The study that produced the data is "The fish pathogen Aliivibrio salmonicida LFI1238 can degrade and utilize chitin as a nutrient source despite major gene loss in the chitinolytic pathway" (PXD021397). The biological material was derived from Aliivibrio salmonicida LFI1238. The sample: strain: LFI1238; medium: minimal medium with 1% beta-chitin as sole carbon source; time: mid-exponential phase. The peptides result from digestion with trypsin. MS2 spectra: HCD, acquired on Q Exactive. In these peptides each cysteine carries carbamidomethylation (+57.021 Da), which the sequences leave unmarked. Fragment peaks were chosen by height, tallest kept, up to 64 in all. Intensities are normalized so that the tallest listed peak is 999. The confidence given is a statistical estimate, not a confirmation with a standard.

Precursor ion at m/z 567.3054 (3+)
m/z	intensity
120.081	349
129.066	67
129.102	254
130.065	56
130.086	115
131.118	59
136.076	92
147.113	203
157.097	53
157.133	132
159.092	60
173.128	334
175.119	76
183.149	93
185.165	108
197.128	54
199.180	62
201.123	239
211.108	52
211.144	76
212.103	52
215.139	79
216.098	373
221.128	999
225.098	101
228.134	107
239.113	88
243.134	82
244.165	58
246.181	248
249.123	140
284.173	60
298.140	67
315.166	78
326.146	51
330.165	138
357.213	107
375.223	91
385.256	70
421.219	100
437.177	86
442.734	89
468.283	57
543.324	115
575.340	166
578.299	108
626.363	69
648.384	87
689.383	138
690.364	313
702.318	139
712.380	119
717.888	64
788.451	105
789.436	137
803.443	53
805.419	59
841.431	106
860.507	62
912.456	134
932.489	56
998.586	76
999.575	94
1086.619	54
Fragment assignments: 147.11 [y(1) +K], 246.18 [y(2) +V], 375.22 [y(3) +E], 575.34 [y(5) +SI], 689.38 [y(6) +N], 788.45 [y(7) +V], 998.59 [y(9) +PI], 249.12 [b(2) +TF], 702.32 [b(6)], 912.46 [b(8) +PI], 129.10 [y(1)-H2O], 130.09 [y(1)-NH3], 357.21 [y(3)-H2O], 717.89 [y(13)-NH3 2+], 221.13 [a(2)], 315.17 [int. NSI], 326.15 [int. THS], 330.17 [int. SIE], 120.08 [imm. F]
Shortlist:
#1 TFQTHSPIVNSIEVK (prob. 99%)
Mods: none
Elemental formula: C76H122N20O24
Calculated monoisotopic mass: 1698.8941 Da
Share of listed intensity explained: 44%
Backbone bonds with an ion: 8 of 14
Protein's organism: Aliivibrio salmonicida
Stretches of unproven order: T1-F2, Q3-S6, P7-I8, S11-I12